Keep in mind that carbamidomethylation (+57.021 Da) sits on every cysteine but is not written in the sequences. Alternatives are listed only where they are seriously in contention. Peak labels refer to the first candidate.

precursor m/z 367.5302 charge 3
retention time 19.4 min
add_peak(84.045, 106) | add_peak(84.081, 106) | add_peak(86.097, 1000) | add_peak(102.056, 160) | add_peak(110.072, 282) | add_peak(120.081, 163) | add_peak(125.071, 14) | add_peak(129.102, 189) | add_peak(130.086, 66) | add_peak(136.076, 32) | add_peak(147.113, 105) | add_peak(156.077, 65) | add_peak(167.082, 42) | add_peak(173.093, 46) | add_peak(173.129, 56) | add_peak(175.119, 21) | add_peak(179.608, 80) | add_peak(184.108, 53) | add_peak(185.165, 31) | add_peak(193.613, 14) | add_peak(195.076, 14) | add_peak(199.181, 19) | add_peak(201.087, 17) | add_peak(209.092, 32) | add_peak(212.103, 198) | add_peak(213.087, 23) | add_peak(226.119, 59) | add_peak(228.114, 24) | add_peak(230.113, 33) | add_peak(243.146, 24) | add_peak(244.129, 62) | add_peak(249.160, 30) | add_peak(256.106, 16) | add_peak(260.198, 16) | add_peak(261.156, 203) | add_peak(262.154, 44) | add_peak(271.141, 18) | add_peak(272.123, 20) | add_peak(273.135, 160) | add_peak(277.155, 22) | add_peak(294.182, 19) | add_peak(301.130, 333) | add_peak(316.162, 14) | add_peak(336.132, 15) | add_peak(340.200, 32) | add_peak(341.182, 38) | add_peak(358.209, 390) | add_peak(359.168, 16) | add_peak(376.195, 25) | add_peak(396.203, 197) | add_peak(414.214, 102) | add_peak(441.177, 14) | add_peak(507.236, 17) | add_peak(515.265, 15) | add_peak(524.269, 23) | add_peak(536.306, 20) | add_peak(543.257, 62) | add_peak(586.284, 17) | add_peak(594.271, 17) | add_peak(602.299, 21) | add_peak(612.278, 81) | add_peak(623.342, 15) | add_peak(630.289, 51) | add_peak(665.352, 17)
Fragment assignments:
- imm L/I, 86.097
- y3, 358.209
- b2, 301.130
- imm H, 110.072
- y2, 261.156
- int PN, 212.103
- b3-H2O, 396.203
- y1-H2O, 129.102
- imm E, 102.056
- a2, 273.135
- imm K-NH3, 84.081
- imm E-H2O, 84.045
- y1, 147.113
- b3, 414.214
- b5-H2O, 612.278
- y3++, 179.608
- y1-NH3, 130.086
- b4, 543.257
- y2-NH3, 244.129
- int PN-CO, 184.108
- b5, 630.289
- y3-NH3, 341.182
- y3-H2O, 340.200
- imm Y, 136.076
- int YL-CO, 249.160
- y2-H2O, 243.146
- int YL, 277.155
- a4, 515.265
ID: HYLESLPNK, probability 99%
Theoretical neutral mass: 1099.5662 Da | Precursor mass error: +2.3 ppm

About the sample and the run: Protease for the digest: trypsin. Recorded on Q Exactive.